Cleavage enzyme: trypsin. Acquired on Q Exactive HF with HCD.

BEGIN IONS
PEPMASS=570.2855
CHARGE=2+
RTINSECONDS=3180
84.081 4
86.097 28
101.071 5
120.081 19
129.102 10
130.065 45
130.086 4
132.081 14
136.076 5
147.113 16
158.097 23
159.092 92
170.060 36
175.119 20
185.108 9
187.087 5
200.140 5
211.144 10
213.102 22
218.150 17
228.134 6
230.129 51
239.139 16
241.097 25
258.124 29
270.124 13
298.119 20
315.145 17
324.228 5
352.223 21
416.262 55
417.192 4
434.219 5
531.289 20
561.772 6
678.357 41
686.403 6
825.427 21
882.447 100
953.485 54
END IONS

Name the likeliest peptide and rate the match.
WAGFFDGAIR
Assignment confidence: confident
Other candidates: none close

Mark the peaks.
86.097 imm. L/I | 120.081 imm. F | 159.092 imm. W | 175.119 y1 | 230.129 a2 | 258.124 b2 | 315.145 b3 | 416.262 y4 | 531.289 y5 | 561.772 p-NH3^2+ | 678.357 y6 | 825.427 y7 | 882.447 y8 | 953.485 y9

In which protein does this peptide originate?
L-amino acid dehydrogenase (slr0782, Q55629), residues 449 to 458.

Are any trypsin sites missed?
It has none.

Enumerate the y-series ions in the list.
y1, y4, y5, y6, y7, y8 and y9.

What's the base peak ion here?
Peak m/z 882.447 -> y8: the last 8 residues (GFFDGAIR), charge 1+.